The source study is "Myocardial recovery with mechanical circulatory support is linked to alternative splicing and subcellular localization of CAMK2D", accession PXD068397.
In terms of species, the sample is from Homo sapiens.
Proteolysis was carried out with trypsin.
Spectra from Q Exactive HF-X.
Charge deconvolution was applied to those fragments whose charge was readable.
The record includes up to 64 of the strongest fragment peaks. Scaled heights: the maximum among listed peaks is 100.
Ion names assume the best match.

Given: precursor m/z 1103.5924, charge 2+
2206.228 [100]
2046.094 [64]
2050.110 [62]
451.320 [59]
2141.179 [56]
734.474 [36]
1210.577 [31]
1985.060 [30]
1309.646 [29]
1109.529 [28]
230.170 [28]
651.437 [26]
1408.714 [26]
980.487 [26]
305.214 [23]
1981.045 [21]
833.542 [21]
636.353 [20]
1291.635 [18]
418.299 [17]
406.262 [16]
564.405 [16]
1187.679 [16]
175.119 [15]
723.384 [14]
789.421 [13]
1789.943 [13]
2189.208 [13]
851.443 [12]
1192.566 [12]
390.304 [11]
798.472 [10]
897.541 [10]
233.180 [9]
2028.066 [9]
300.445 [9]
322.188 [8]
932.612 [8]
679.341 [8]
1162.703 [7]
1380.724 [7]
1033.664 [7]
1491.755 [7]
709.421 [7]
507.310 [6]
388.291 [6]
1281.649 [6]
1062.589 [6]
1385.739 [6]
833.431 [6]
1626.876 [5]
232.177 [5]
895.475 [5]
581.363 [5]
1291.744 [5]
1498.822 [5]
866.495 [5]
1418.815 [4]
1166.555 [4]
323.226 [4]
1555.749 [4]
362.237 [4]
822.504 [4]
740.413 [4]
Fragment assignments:
m/z 305.21: tag ion
m/z 406.26: b1
m/z 451.32: y1
m/z 507.31: b2
m/z 564.41: y2
m/z 636.35: b3
m/z 651.44: y3
m/z 723.38: b4
m/z 734.47: y4-64
m/z 798.47: y4
m/z 833.43: b5-18
m/z 833.54: y5-64
m/z 851.44: b5
m/z 897.54: y5
m/z 932.61: y6-64
m/z 980.49: b6
m/z 1033.66: y7-64
m/z 1109.53: b7
m/z 1162.70: y8-64
m/z 1192.57: b8-18
m/z 1210.58: b8
m/z 1281.65: a9
m/z 1291.64: b9-18
m/z 1291.74: y9-64
m/z 1309.65: b9
m/z 1380.72: a10
m/z 1408.71: b10
m/z 1491.76: b11-64
m/z 1555.75: b11
Proposed peptide: [TMTpro]-TTESQEETVVM[Oxidation]SLK[TMTpro] (prob. 99%)
PTMs: a TMTpro tag on the N-terminus, oxidation on M11 and a TMTpro tag on K14; Share of listed intensity explained: 46%; Backbone bonds with an ion: 13 of 13; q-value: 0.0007; From protein: Caldesmon (CALD1, Q05682); Observed mass: 2205.170 Da; Stretches of unproven order: none